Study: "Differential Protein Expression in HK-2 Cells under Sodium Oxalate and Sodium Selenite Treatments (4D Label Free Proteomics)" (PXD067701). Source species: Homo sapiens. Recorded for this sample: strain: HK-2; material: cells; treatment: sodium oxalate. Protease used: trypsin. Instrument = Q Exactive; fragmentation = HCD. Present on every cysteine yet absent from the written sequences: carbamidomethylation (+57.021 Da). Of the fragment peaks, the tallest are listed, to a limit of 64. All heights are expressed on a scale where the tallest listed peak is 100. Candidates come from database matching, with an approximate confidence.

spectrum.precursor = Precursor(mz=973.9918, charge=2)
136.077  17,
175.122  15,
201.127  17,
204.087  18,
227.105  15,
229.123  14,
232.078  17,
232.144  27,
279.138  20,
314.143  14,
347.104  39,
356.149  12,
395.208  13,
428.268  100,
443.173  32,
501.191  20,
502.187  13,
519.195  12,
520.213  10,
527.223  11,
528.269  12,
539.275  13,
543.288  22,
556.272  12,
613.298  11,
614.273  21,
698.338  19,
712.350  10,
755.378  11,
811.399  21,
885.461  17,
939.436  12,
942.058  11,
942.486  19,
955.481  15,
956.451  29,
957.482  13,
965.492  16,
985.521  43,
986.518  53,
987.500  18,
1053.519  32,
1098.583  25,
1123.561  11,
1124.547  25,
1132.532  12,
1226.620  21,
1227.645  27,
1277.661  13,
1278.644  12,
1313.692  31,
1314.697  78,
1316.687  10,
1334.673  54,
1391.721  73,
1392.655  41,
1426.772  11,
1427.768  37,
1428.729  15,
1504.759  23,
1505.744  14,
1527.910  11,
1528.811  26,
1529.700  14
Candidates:
1) SPEELGPLANQLTSDYGR: very strong
Molecular formula: C83H131N23O31 | Error: +15.9 ppm | Intensity explained: 28% | Backbone bonds with an ion: 11 of 17 | Protein match: Talin-1 (TLN1, Q9Y490) | Position in protein: 1878-1895 | Order not fixed by the main ion series: S1-E3, P7-L8, L12-D15
Ion assignments: y1 175.122; y2 232.144; y3 395.208; y7 811.399; y8 939.436; y9 1053.519; y10 1124.547; y12 1334.673; y13 1391.721; y14 1504.759; b3 314.143; b4 443.173; b5 556.272; b6 613.298; y12-18 1316.687; a5 528.269; Y immonium 136.077